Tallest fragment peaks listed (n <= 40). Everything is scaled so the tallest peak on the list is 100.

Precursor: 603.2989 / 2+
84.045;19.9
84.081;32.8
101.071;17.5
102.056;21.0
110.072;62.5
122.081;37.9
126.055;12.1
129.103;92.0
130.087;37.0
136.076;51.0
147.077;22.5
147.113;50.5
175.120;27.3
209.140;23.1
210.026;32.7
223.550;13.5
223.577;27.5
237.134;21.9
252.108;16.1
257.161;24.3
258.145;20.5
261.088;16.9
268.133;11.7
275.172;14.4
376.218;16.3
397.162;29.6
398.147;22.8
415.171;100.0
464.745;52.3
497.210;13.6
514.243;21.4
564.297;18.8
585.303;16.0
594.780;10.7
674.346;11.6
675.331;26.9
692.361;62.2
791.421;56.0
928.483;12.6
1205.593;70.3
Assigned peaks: imm(Q-17) 84.045; imm(K-17) 84.081; imm(Q) 101.071; imm(H) 110.072; y1-18 129.103; y1-17 130.087; imm(Y) 136.076; y1 147.113; int. HV-28 209.140; int. HV 237.134; int. NH 252.108; y2-18 257.161; y2-17 258.145; b2-17 261.088; y2 275.172; y3 376.218; b3-18 397.162; b3-17 398.147; b3 415.171; y8(2+) 464.745; b4-17 497.210; b4 514.243; y5 564.297; p-17(2+) 594.780; y6-18 674.346; y6-17 675.331; y6 692.361; y7 791.421; y8 928.483; p 1205.593
Peptide candidates:
* YNHVQTSTQK - firm, 99%
Modified residues: none; Calculated monoisotopic mass: 1204.5836 Da; Cleavages seen: 7 of 9; Precursor neutral mass: 1204.583 Da; Residues whose order the peaks leave open: Y1-N2, T6-S7

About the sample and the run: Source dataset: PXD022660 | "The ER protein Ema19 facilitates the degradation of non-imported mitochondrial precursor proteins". Species listed for the study: Chlamydomonas reinhardtii and Saccharomyces cerevisiae. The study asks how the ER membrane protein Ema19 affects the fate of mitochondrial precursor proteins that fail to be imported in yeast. Conditions of this sample: material: cell lysate; medium: full medium with 2% glucose; extract: GFP-Trap co-immunoprecipitation, on-bead tryptic digest. Proteolysis was carried out with trypsin. Data were collected on Q Exactive HF. The peak lists were processed by MaxQuant, which moves fragments of known charge to their 1+ m/z.